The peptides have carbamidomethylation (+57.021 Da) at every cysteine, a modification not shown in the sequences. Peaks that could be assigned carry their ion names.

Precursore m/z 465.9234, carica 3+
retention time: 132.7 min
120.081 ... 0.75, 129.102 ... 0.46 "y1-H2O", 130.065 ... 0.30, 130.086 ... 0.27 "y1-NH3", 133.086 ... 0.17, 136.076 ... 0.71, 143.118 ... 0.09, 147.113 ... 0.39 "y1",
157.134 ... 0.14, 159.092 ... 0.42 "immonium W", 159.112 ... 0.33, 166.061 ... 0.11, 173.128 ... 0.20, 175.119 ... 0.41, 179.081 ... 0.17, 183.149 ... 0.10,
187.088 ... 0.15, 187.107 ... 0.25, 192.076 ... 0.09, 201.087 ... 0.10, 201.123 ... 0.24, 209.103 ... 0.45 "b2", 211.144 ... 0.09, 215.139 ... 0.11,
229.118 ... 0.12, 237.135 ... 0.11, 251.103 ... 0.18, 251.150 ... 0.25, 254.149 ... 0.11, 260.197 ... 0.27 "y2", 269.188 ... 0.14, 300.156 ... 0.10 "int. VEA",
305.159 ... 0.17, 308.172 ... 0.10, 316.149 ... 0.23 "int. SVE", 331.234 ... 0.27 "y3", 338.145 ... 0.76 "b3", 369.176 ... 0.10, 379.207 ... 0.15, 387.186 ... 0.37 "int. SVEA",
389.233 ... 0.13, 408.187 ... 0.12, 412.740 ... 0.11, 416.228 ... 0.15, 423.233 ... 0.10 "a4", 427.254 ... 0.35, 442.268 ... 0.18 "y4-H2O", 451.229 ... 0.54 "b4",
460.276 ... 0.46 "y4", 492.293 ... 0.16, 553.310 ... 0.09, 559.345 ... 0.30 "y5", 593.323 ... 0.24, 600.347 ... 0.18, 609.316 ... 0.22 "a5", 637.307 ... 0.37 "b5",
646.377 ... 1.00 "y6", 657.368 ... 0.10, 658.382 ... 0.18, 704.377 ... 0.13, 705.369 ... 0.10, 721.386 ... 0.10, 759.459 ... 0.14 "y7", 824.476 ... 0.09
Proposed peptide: AHQ[Deamidated]LWLSVEALK [high]
Calculated mass: 1394.7558 Da
Error: -5.3 ppm
Matched intensity: 47%
Species: Homo sapiens
Residues whose order the peaks leave open: A1-H2

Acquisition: The specimen is from Homo sapiens. The protease used was trypsin. Frag. method: HCD.